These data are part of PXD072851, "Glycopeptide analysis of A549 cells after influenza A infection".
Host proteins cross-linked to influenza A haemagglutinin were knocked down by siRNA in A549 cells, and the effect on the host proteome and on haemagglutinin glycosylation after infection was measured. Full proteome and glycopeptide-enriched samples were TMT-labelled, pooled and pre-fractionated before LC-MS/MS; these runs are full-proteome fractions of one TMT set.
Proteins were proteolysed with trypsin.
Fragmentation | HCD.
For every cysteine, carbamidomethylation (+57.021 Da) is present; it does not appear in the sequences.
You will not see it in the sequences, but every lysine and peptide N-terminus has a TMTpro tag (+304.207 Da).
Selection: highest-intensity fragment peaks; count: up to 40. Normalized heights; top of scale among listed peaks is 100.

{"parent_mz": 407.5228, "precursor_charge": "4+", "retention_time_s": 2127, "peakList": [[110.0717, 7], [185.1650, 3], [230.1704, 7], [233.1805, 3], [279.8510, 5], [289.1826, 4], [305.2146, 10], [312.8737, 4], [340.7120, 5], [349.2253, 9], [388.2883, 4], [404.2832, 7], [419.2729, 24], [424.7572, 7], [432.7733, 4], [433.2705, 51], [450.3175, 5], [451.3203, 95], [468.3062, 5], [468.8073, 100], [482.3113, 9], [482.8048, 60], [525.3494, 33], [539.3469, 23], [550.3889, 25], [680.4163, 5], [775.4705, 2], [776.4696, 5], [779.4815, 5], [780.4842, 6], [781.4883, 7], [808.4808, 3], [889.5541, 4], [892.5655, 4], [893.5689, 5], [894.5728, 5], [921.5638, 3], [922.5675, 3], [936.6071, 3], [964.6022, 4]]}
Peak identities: y1 = 451.32; y2 = 550.39; b1 = 404.28; b3++ = 349.23; b5++ = 433.27; b5+++ = 289.18; b6 = 964.60; b6++ = 482.80; b7++ = 539.35; b3-NH3 = 680.42; b3-NH3++ = 340.71; b5-NH3++ = 424.76; a6 = 936.61; imm(H) = 110.07; cleaved tag = 305.21
Best hit: VHRPAVLVK - 99%
Modified residues: only the fixed ones
Chemical formula: C63[13C]14H133N17[15N]4O16
Monoisotopic mass: 1626.0590 Da
Intensity explained: 55%
Cleavages seen: 6 of 8
Species: Homo sapiens
Stretches of unproven order: H2-R3, P4-A5